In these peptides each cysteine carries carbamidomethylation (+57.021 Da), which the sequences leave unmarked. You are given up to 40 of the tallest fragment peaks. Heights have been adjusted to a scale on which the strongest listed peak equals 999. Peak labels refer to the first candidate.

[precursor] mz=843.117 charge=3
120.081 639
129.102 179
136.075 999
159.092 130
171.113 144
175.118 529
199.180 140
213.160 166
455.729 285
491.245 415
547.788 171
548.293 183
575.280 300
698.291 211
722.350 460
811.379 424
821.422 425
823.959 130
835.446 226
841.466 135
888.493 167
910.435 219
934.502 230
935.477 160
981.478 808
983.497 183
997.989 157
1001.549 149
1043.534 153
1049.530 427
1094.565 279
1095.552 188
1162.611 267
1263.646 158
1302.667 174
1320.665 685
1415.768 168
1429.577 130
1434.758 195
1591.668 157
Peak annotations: [(175.118, "y1"), (835.446, "y7"), (934.502, "y8"), (1049.530, "y9"), (1162.611, "y10"), (1263.646, "y11"), (1320.665, "y12"), (1001.549, "y19^2"), (811.379, "b7"), (910.435, "b8"), (455.729, "b8^2"), (981.478, "b9"), (491.245, "b9^2"), (1094.565, "b10"), (547.788, "b10^2"), (1302.667, "y12-H2O"), (1415.768, "y13-H2O"), (171.113, "internal VA"), (120.081, "immonium F"), (548.293, "b10^2 isotope")]
Best candidate: QHM[Oxidation]LADVVAIIGTLDVVFGEIDR (confidence 0.99)
Elemental formula: C112H183N29O35S
Theoretical neutral mass: 2526.3152 Da
Matched intensity: 58%
Bonds covered: 12 of 22
Residues whose order the peaks leave open: Q1-L4, A5-V7, V17-D22

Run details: The digest was prepared with trypsin. For these measurements the instrument was Q Exactive HF.